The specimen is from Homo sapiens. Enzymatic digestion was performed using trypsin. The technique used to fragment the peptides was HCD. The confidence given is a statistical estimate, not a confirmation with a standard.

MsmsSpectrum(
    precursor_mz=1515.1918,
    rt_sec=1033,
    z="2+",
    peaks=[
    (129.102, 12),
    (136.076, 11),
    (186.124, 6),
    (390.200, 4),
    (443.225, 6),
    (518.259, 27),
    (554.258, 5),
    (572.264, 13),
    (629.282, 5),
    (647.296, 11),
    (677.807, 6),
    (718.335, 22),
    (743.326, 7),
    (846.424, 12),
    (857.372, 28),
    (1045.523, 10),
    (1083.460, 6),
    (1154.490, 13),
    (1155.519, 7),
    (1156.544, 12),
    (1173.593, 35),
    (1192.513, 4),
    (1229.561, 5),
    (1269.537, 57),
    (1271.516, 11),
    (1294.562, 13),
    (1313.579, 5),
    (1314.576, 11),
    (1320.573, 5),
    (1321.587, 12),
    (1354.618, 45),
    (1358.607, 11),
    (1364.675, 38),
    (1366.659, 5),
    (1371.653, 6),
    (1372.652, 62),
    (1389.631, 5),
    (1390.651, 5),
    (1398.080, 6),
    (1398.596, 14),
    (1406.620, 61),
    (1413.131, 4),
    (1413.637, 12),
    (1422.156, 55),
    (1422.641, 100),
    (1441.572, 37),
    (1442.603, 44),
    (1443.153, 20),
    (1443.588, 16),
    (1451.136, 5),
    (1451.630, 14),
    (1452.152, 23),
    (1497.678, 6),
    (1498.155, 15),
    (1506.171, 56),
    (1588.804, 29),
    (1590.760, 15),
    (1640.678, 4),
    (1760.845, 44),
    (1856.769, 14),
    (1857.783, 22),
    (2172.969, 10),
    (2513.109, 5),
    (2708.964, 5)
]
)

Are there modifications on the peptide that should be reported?
Yep: deamidation on N13.

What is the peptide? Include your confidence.
ADAGKEGNNPAEN(deam)GDAKTDQAQKAEGAGDAK
ID confidence: 99%

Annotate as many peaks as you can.
y1-H2O: 129.102
internal-GK: 186.124
y4: 390.200
b5: 443.225
y6: 518.259
b6-H2O: 554.258
b6: 572.264
b7: 629.282
y7: 647.296
y8: 718.335
b8: 743.326
y9: 846.424
b9: 857.372
y11: 1045.523
b22-H2O^2: 1083.460
b12: 1154.490
b23^2: 1156.544
y12: 1173.593
y24-NH3^2: 1192.513
y25^2: 1229.561
b13: 1269.537
b27^2: 1320.573
y14-H2O: 1371.653
y14-NH3: 1372.652
b29-NH3^2: 1398.080
b29^2: 1406.620
y29-H2O^2: 1413.131
y29-NH3^2: 1413.637
y29^2: 1422.156
b15: 1441.572
parent-H2O^2: 1506.171
y16: 1588.804
y18: 1760.845
b19: 1856.769
b19+i: 1857.783
y22: 2172.969

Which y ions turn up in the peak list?
y4, y6, y7, y8, y9, y11, y12, y16, y18, y22, y25 and y29.

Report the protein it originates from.
Non-histone chromosomal protein HMG-17 (HMGN2, P05204), residues 60 to 90.

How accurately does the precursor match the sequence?
m/z calculated: 1515.1876. Resulting error: +2.8 ppm.

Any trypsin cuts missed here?
3, located after K5, K17 and K23.